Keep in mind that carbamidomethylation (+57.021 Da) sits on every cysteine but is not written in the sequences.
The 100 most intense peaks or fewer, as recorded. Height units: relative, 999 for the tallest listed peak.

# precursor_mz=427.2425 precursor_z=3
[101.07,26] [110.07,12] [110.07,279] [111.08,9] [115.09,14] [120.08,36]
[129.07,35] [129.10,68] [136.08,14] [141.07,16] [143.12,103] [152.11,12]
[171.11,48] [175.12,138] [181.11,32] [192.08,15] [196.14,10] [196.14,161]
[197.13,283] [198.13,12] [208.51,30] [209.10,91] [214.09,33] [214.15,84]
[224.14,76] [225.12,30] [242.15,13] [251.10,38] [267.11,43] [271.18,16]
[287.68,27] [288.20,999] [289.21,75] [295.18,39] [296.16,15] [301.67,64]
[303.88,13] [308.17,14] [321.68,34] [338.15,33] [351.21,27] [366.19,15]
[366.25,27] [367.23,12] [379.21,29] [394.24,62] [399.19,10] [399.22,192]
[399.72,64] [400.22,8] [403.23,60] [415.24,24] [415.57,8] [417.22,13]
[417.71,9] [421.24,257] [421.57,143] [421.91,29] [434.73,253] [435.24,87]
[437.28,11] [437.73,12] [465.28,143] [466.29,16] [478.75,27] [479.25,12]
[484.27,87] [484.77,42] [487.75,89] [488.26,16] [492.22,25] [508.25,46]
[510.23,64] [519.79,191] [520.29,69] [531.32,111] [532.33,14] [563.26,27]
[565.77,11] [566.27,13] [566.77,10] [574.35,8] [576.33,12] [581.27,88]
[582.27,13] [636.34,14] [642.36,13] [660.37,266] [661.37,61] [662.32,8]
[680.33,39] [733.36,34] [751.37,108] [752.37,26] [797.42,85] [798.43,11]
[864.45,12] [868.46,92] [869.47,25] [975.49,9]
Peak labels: 175.12 [y_1 +R], 288.20 [y_2 +I], 403.23 [y_3 +D], 531.32 [y_4 +K], 660.37 [y_5 +E], 797.42 [y_6 +H], 399.22 [y_6^2+], 868.46 [y_7 +A], 434.73 [y_7^2+], 484.27 [y_8^2+ +V], 519.79 [y_9^2+ +A], 576.33 [y_10^2+ +L], 242.15 [b_2 +QL], 271.18 [y_2-NH3], 642.36 [y_5-H2O], 321.68 [y_5-H2O^2+], 224.14 [b_2-H2O], 225.12 [b_2-NH3], 295.18 [b_3-H2O], 296.16 [b_3-NH3], 394.24 [b_4-H2O], 465.28 [b_5-H2O], 301.67 [b_6-H2O^2+], 366.19 [b_7-H2O^2+], 975.49 [b_9-NH3], 487.75 [b_9-H2O^2+], 101.07 [a_1], 214.15 [a_2], 421.24 [parent-H2O^3+], 143.12 [int AV-CO], 171.11 [int AV], 181.11 [int AH-CO], 209.10 [int AH], 267.11 [int HE], 308.17 [int VAH], 338.15 [int AHE], 379.21 [int AVAH], 510.23 [int HEKD], 110.07 [imm(H)], 111.08 [imm(H) isotope], 289.21 [y_2 isotope], 399.72 [y_6^2+ isotope], 400.22 [y_6^2+ 2nd isotope], 421.57 [parent-H2O^3+ isotope], 421.91 [parent-H2O^3+ 2nd isotope], 435.24 [y_7^2+ isotope], 466.29 [b_5-H2O isotope], 484.77 [y_8^2+ isotope], 488.26 [b_9-H2O^2+ isotope], 520.29 [y_9^2+ isotope], 532.33 [y_4 isotope], 661.37 [y_5 isotope], 798.43 [y_6 isotope], 869.47 [y_7 isotope]
Top candidate: QLAVAHEKDIR - firm
Formula: C55H94N18O17; Mass error: +1.0 ppm; Explained intensity: 76%; Bond coverage: 10 of 10; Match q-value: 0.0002; From protein: Electron transfer flavoprotein-ubiquinone oxidoreductase, mitochondrial (ETFDH, Q16134); Protein's organism: Homo sapiens; Residues the ladder does not order: none

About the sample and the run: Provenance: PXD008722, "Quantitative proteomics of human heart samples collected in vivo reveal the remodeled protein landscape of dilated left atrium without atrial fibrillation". The analysed material came from Homo sapiens. Sample details: material: right atrium biopsy; clinical group: mitral valve regurgitation; fraction: 7. Protein cleavage by trypsin. Recorded with HCD fragmentation (instrument: Q Exactive).